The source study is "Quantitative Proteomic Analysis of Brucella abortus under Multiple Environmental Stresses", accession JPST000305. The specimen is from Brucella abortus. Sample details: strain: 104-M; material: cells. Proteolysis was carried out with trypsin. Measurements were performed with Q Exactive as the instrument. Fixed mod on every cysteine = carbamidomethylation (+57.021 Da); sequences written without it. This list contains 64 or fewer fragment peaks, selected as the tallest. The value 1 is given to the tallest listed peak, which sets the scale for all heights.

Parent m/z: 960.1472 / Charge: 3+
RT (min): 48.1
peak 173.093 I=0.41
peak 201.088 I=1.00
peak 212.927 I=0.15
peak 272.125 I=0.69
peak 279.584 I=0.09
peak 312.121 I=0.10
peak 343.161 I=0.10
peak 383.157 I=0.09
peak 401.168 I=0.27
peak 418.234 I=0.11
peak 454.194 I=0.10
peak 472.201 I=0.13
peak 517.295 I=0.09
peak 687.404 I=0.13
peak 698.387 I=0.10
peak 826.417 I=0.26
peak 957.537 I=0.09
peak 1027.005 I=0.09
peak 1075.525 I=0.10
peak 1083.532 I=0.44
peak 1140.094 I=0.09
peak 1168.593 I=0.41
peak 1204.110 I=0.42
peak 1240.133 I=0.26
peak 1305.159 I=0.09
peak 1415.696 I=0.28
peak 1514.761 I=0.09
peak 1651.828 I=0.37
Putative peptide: AEAEAAGINAETVHVENQSAAQGIVEAAK
Confidence: 99%
Formula: C120H196N36O46 | Calculated monoisotopic mass: 2877.4104 Da | Precursor error: +3.2 ppm | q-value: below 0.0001 | From protein: Universal stress protein (BruAb1_1942, Q57AT6) | Position in protein: 80-108 | Precursor neutral mass: 2877.420 Da | Residues the ladder does not order: A1-E2, N9-V13, E16-S19, A20-Q22, G23-I24, E26-K29
Fragment annotation:
173.093	a2
201.088	b2
272.125	b3
343.161	VEN internal
383.157	b4-18
401.168	b4
418.234	y4
454.194	b5-18
472.201	b5
517.295	y5
687.404	y7
826.417	y16^2
957.537	y10
1083.532	y21^2
1140.094	y22^2
1168.593	y23^2
1204.110	y24^2
1415.696	y14
1514.761	y15
1651.828	y16